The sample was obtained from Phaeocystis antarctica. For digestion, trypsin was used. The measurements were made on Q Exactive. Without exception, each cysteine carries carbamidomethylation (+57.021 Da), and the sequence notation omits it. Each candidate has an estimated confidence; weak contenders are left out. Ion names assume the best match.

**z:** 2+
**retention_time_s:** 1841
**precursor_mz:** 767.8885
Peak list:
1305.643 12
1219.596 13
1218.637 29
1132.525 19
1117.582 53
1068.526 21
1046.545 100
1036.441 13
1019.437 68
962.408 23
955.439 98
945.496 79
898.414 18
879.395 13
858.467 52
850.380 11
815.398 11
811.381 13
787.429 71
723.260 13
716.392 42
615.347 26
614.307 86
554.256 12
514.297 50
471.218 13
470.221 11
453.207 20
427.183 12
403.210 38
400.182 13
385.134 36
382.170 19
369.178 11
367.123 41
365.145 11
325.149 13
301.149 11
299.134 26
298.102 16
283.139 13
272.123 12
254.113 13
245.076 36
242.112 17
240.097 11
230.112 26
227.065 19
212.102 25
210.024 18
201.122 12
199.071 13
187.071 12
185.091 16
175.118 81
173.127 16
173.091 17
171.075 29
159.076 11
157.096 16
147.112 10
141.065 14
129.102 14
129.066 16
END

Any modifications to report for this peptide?
No, there is none to report.

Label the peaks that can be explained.
175.118 y(1) | 514.297 y(4) | 615.347 y(5) | 716.392 y(6) | 787.429 y(7) | 858.467 y(8) | 945.496 y(9) | 1046.545 y(10) | 1117.582 y(11) | 1218.637 y(12) | 129.066 b(2) | 230.112 b(3) | 212.102 b(3)-H2O | 299.134 b(4)-H2O | 400.182 b(5)-H2O | 471.218 b(6)-H2O | 141.065 internal SA-H2O | 159.076 internal SA | 173.091 internal AT

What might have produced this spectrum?
GATSTATSAATTPLER
Confidence: 99%
Next best: n/a

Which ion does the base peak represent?
The peak at m/z 1046.545 belongs to y(10), i.e. the last 10 residues (TSAATTPLER), charge 1+.

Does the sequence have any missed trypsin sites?
Missed cleavages: none.

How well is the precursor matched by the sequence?
Calculated m/z 767.8890 implies an error of -0.7 ppm.

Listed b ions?
b2 and b3.